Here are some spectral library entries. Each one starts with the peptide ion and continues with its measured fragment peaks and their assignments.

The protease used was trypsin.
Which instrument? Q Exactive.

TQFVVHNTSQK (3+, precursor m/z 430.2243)
101.071 21 imm Q
110.072 100 imm H
119.082 98
120.081 67 imm F
129.103 83 y1-H2O
130.087 38 y1-NH3
136.076 10
147.113 54 y1
157.133 7
159.113 7
171.149 12
173.129 69
175.120 16
178.050 8
185.165 7
195.077 33
199.180 18
201.124 24
209.140 25
212.103 10 b2-H2O
216.098 19 internal NT
218.151 15
219.150 61 internal FV-CO
230.113 41 b2
237.135 39
240.135 11
247.145 31 internal FV
248.142 9
252.109 14 internal HN
257.161 8 y2-H2O
258.146 13 y2-NH3
287.135 9
357.681 52 y6²⁺
360.030 14
361.026 7
362.205 11 y3
366.177 8
404.202 11
407.214 32 y7²⁺
412.213 7
456.748 14 y8²⁺
463.253 19 y4
505.269 7
529.242 17
530.292 12
530.784 8
531.285 8
559.293 20
560.279 12
568.249 7
577.295 45 y5
585.802 14 y10-NH3²⁺
632.313 33
642.325 10
658.363 14
659.352 22
661.353 32
697.330 9 y6-NH3
714.354 51 y6
722.409 10
745.394 17
796.400 8 y7-NH3
813.423 33 y7
912.489 8 y8
ID confidence: good

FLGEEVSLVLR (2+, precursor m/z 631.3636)
102.056 2 imm E
103.055 2
110.072 3
120.081 73 imm F
136.076 1
159.077 2 internal GE-CO
171.113 2 internal LG
175.119 9 y1
187.072 5 internal GE
187.108 2 internal VS
201.123 3 internal SL
229.119 4 internal EV
233.165 61 a2
235.107 3
251.151 2
261.160 14 b2
271.177 2 y2-NH3
288.204 5 y2
300.156 3 internal LGE
300.192 1 internal VSL
316.115 5 internal GEE
318.183 6 b3
387.271 4 y3
415.183 1 internal GEEV
429.204 2
453.211 2
500.357 4 y4
562.819 1
566.297 3
587.389 21 y5
615.300 1
686.457 18 y6
749.362 4
785.330 2
797.495 2 y7-H2O
815.499 24 y7
836.468 2
935.533 1
944.542 10 y8
983.553 4 y9-H2O
985.532 2
1001.563 100 y9
1114.650 8 y10
ID confidence: firm

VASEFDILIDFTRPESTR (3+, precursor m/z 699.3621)
102.055 9 imm E
110.072 10
120.081 36 imm F
129.102 19
130.087 8
136.076 15
143.118 63 a2
147.113 18
159.076 10 internal AS
159.092 17
169.134 15
171.113 57 b2
175.119 22 y1
185.129 7
189.087 16 internal ST
199.181 8 internal IL-CO
201.124 10 internal DI-CO
217.082 25 internal SE
217.137 13
218.148 19
227.175 6 internal IL
229.118 7 internal DI
240.134 10 b3-H2O
244.093 8
245.132 12
258.145 19 b3
270.109 8
272.178 6
289.188 8
316.171 9
360.232 7
363.201 15 y3
369.176 6 b4-H2O
376.187 7 internal FDI
463.752 9
479.176 9 internal SEFD
497.260 54 y8²⁺
516.301 6
520.295 10
554.774 15 y9²⁺
589.296 13 y5
611.316 30 y10²⁺
667.858 60 y11²⁺
684.371 7
690.382 7
724.400 64 y12²⁺
742.371 7
781.913 64 y13²⁺
813.413 8
855.446 78 y14²⁺
910.961 7 b16²⁺
919.970 26 y15²⁺
926.496 20
942.582 9
954.975 6 y16-NH3²⁺
963.487 100 y16²⁺
993.520 7 y8
999.005 40 y17²⁺
1039.578 7
1091.515 10 y9-NH3
1110.611 7
1181.652 7
1204.598 6 y10-NH3
1252.694 6
ID confidence: firm

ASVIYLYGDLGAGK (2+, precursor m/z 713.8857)
101.072 7
102.055 6
110.072 25
120.081 25
129.102 20 y1-H2O
130.087 8 y1-NH3
136.076 54 imm Y
141.066 6 b2-H2O
147.113 15 y1
159.077 12 b2
159.092 12
173.129 7
175.119 22
185.092 10
185.165 20 internal VI-CO
186.123 7 y2-H2O
187.108 11 y2-NH3
201.124 15
204.134 18 y2
213.087 18
213.160 12 internal VI
215.139 7
223.108 10
229.155 11
240.135 100 b3-H2O
242.150 6 internal LGA
249.160 26 internal IY-CO
258.145 52 b3
275.172 15 y3
277.155 24 internal IY
282.182 7
286.141 6 internal GDL
288.203 6
304.130 6
332.194 36 y4
336.117 8
343.234 14 a4
371.232 16 b4
390.240 9 internal IYL
403.199 8
414.200 6
417.215 6
421.210 7
445.283 34 y5
446.278 6
449.206 6 internal LYGD
489.275 6
516.283 7 b5-H2O
534.296 9 b5
560.304 13 y6
577.260 8
588.286 6
588.784 7
617.326 41 y7
743.444 9
780.390 63 y8
799.417 7
842.521 7
893.475 46 y9
962.477 7
963.491 8
1056.537 59 y10
1078.512 12
1169.623 13 y11
ID confidence: firm

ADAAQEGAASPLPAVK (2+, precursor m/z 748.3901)
101.072 21 imm Q
110.072 18
120.081 16
129.103 20 y1-H2O
130.087 12 y1-NH3
136.076 19
143.082 11 internal AA
147.077 14
147.113 19 y1
169.098 19 internal PA
175.119 37
187.072 25 b2
200.103 21 internal AQ
213.087 14
215.140 7
218.115 7
225.099 10
230.113 11 a3
233.165 12
240.098 13 b3-H2O
246.183 11 y2
251.151 12
258.109 90 b3
261.160 17
268.166 16 internal PAV
271.141 10 internal AAQ
283.140 12
288.140 7
301.153 9 a4
311.137 10 b4-H2O
329.146 32 b4
341.145 8
346.174 8
348.157 11
369.140 13
386.165 9 internal DAAQ
390.203 13
414.272 100 y4
419.194 11
440.176 10 b5-NH3
457.204 10 b5
461.247 11
497.285 17
501.268 12
504.289 8
532.279 10
550.249 9
575.320 13 y12-H2O²⁺
586.242 8 b6
624.410 39 y6
662.332 11
711.442 31 y7
730.405 13
731.376 11
732.415 8
782.479 35 y8
853.516 14 y9
876.408 7
910.537 64 y10
938.529 8
1021.574 7 y11-H2O
1039.584 43 y11
1150.618 14 y12-NH3
1167.635 10 y12
ID confidence: firm